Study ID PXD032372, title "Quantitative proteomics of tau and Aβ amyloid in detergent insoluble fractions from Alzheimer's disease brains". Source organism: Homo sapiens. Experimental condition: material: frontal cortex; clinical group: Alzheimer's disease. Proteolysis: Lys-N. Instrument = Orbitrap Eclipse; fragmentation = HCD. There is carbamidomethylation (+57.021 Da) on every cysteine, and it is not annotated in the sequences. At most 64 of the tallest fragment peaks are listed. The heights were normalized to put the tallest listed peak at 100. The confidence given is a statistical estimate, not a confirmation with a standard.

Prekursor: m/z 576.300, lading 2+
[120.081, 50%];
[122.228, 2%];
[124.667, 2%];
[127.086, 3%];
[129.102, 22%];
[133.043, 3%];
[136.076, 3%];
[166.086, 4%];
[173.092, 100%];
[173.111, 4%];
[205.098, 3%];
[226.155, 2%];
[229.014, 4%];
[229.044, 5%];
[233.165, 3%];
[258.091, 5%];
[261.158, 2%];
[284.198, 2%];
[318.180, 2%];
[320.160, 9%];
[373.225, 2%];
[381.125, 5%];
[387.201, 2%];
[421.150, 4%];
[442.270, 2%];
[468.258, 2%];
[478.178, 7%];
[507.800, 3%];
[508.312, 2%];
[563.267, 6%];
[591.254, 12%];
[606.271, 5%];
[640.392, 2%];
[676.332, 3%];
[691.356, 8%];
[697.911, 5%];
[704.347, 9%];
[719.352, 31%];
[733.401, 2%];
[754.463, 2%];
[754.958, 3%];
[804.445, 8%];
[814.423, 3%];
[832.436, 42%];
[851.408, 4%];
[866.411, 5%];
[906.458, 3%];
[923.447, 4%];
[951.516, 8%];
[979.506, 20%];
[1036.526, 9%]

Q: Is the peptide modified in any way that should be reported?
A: No, nothing to report.

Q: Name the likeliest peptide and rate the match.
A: KPCYGILFGP, probability 0.99

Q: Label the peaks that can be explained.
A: 173.09 is y2, 120.08 is Imm-F, 832.44 is b7, 719.35 is b6, 979.51 is b8, 704.35 is PCYGIL internal, 1036.53 is b9, 320.16 is y3, 951.52 is a8, 804.45 is a7, 691.36 is a6, 478.18 is PCYG internal, 258.09 is PC internal, 606.27 is b5, 381.13 is CYG internal, 421.15 is PCY internal, 205.10 is FG internal, 233.17 is LF-CO internal, 136.08 is Imm-Y, 133.04 is Imm-C(cam), 814.42 is b7-H2O, 284.20 is GIL internal, 261.16 is LF internal, 318.18 is LFG internal, 226.16 is b2

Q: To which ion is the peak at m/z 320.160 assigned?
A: Ion: y3. m/z: 320.160. Corresponds to the last 3 residues (FGP), charge 1+.